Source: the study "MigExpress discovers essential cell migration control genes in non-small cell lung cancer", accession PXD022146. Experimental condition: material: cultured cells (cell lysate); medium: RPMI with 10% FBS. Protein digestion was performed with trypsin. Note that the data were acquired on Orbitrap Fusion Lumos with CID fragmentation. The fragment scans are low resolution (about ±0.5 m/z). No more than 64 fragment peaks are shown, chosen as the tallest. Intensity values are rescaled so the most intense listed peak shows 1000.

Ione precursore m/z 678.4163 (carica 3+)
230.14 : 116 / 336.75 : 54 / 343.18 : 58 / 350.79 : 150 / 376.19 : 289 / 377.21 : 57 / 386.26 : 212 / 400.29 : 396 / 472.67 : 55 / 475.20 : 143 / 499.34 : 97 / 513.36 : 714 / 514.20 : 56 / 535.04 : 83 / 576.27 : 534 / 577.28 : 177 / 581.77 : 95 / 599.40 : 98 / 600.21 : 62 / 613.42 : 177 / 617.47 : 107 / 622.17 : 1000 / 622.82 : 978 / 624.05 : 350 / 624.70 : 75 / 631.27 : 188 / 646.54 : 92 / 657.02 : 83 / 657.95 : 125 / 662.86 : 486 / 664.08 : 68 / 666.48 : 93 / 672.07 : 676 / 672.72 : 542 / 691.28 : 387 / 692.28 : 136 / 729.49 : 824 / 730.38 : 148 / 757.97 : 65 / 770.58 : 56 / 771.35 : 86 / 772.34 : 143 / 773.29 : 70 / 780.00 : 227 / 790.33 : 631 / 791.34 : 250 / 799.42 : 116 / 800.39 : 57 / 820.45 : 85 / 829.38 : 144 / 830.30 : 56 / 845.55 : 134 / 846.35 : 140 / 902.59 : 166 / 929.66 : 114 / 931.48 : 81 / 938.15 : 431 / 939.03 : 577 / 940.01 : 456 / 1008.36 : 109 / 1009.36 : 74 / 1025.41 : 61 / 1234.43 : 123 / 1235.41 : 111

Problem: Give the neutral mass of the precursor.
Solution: First m/z − 1.00728, then × 3: 2032.227 Da.

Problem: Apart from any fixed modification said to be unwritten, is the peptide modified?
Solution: Yes, the peptide carries a TMT 6/10/11-plex tag on the N-terminus, a TMT 6/10/11-plex tag on K2, dioxidation on W6 and a TMT 6/10/11-plex tag on K11.

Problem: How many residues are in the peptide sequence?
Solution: 11 residues.

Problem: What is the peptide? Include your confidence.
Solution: [TMT6plex]-LK[TMT6plex]VPEW[Dioxidation]VDTVK[TMT6plex] (high, 90%)

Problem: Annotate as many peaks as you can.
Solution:
ion	m/z
y_1 +K[TMT6plex]	376.19
y_2 +V	475.20
y_3 +T	576.27
y_4 +D	691.28
y_5 +V	790.33
y_6 +W[Dioxidation]	1008.36
y_8 +PE	1234.43
y_10++ +K[TMT6plex]V	846.35
b_1 +[TMT6plex]-L	343.18
b_2++ +K[TMT6plex]	350.79
b_3 +V	799.42
b_3++	400.29
b_5 +PE	1025.41
b_5++	513.36
b_6++ +W[Dioxidation]	622.17
b_7++ +V	672.07
b_8++ +D	729.49
b_9++ +T	780.00
b_10++ +V	829.38
b_6-H2O++	613.42
b_7-H2O++	662.86
b_10-H2O++	820.45
parent-H2O+++	672.72
y_1 isotope	377.21
y_3 isotope	577.28
y_4 isotope	692.28
y_5 isotope	791.34
b_3 isotope	800.39
y_6 isotope	1009.36
y_8 isotope	1235.41